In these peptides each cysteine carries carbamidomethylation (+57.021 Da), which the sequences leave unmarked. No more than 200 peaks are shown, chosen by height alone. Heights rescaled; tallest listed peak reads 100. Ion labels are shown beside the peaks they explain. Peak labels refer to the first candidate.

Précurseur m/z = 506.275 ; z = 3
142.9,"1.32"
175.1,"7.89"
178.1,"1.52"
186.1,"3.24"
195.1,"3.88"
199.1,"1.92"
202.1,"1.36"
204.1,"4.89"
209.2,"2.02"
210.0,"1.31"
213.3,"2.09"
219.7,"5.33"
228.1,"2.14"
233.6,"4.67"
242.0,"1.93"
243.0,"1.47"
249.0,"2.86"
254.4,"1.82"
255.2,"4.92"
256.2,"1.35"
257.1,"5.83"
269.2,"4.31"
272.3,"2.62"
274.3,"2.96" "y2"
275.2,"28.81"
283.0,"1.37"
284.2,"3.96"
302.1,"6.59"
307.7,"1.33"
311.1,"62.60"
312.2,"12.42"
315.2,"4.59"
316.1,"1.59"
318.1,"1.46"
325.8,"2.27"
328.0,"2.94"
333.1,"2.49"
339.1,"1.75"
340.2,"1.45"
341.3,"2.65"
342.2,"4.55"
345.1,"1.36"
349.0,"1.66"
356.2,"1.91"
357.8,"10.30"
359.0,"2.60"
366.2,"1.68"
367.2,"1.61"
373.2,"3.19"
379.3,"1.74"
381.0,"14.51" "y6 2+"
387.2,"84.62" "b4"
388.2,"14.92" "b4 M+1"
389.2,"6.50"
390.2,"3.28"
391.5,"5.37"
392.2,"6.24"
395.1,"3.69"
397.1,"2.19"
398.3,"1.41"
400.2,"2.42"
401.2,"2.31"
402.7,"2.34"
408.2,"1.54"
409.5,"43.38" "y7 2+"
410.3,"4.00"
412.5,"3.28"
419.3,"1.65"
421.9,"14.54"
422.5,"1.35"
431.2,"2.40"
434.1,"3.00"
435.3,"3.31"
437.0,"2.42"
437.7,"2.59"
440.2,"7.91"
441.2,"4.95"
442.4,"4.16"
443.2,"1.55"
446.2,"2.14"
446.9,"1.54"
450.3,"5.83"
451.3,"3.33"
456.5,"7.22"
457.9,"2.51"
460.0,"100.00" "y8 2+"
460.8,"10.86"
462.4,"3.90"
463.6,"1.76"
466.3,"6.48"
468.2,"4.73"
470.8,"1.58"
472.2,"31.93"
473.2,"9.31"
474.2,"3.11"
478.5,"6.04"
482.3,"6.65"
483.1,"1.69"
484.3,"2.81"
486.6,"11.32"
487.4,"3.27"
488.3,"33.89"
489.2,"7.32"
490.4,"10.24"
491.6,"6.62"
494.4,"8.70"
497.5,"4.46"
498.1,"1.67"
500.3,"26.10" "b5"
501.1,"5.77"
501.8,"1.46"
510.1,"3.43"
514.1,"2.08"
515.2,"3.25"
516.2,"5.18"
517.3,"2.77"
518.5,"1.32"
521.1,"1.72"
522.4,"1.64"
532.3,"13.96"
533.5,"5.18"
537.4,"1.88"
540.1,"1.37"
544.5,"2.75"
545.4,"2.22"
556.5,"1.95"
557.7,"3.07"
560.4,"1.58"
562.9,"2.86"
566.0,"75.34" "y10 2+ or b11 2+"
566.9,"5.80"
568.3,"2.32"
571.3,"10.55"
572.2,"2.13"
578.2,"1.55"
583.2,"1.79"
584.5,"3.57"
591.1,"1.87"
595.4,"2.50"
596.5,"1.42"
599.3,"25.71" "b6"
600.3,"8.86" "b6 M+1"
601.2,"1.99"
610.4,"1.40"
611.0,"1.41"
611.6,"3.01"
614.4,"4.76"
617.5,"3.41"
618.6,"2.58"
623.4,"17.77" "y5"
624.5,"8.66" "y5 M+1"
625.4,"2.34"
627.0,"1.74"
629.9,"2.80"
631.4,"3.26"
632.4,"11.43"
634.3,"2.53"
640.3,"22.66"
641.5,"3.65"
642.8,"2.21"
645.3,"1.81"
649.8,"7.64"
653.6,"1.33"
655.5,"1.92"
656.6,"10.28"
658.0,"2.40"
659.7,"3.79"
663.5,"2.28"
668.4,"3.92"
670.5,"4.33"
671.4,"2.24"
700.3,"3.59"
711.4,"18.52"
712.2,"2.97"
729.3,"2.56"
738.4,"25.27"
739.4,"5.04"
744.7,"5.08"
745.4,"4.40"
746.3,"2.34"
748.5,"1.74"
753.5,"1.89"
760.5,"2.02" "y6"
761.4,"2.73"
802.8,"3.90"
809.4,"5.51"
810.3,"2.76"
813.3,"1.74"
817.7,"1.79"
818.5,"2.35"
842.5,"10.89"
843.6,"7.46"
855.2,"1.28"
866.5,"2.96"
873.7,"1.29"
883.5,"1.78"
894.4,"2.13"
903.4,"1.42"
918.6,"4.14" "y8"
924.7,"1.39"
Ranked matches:
  [Gln->pyro-Glu]-QSGMLVTGHHVIVR, 0.99
Modifications: cyclisation to pyroglutamate on the N-terminus
Monoisotopic mass: 1515.7980 Da
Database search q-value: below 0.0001
Neutral mass: 1515.803 Da
Order taken from the database: Q1-M4, H10-I12, V13-R14

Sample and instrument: Sample: Cutibacterium granulosum DSM 20700. The protease here was trypsin. The spectra come from Orbitrap Fusion Lumos, and fragmentation was by CID. The fragment scans are low resolution (about ±0.5 m/z).